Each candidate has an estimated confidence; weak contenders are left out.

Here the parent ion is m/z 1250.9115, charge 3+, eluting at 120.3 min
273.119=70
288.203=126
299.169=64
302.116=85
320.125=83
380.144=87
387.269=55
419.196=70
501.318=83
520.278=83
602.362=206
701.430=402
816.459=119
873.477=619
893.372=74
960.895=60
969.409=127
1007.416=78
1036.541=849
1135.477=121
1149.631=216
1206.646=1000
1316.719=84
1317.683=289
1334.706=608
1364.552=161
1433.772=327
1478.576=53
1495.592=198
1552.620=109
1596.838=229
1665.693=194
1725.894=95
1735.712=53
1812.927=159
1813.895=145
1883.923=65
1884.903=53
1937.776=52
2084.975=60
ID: TSMVYSHSNQDNMGLSNASEYVQGLYGDVTNVLR via the M+1 peak - fairly confident
Modified residues: none; Calculated mass: 3748.7097 Da; Share of listed intensity explained: 94%; Precursor neutral mass: 3749.713 Da (M+1 peak); Residues the ladder does not order: T1-M3, Y5-S8, D11-N12, S16-N17, L33-R34
Annotated peaks:
273.119=70 [internal-SNA]
288.203=126 [y2]
299.169=64 [internal-QGL]
302.116=85 [b3-H2O]
320.125=83 [b3]
380.144=87 [internal-SEY]
387.269=55 [y3]
419.196=70 [b4]
501.318=83 [y4]
520.278=83 [none]
602.362=206 [y5]
701.430=402 [y6]
816.459=119 [y7]
873.477=619 [y8]
893.372=74 [b8]
960.895=60 [b18-NH3(2+)]
969.409=127 [b18(2+)]
1007.416=78 [b9]
1036.541=849 [y9]
1135.477=121 [b10]
1149.631=216 [y10]
1206.646=1000 [y11]
1316.719=84 [none]
1317.683=289 [y12-NH3]
1334.706=608 [y12]
1364.552=161 [b12]
1433.772=327 [y13]
1478.576=53 [b13-NH3]
1495.592=198 [b13]
1552.620=109 [b14]
1596.838=229 [y14]
1665.693=194 [b15]
1725.894=95 [y15]
1735.712=53 [b16-NH3]
1812.927=159 [y16]
1813.895=145 [none]
1883.923=65 [y17]
1884.903=53 [none]
1937.776=52 [none]
2084.975=60 [none]

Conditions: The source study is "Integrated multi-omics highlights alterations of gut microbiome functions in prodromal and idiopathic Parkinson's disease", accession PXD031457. Sample conditions: organism: human gut metagenome; material: feces. The proteins had been digested by trypsin. Mass spectrometer: Q Exactive HF.